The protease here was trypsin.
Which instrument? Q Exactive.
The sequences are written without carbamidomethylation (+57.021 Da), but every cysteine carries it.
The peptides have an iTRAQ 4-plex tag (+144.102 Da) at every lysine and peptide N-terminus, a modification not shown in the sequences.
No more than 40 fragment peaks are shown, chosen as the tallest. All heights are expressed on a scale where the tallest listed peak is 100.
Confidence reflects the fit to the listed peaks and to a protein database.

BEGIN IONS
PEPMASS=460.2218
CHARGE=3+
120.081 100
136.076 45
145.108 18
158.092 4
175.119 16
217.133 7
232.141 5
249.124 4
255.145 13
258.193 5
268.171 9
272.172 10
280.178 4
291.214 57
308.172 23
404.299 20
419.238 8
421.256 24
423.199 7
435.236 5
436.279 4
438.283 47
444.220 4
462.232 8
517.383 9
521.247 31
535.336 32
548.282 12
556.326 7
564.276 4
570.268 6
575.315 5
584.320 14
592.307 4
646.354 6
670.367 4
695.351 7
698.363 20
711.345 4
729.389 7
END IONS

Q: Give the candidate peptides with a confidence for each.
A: {"FNDYFEFPR": "high"}

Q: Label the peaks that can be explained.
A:
- 175.119: y1
- 272.172: y2
- 419.238: y3
- 548.282: y4
- 695.351: y5
- 521.247: b3
- 158.092: y1-NH3
- 255.145: y2-NH3
- 120.081: imm(F)
- 136.076: imm(Y)
- 145.108: whole tag

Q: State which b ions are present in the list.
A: b3.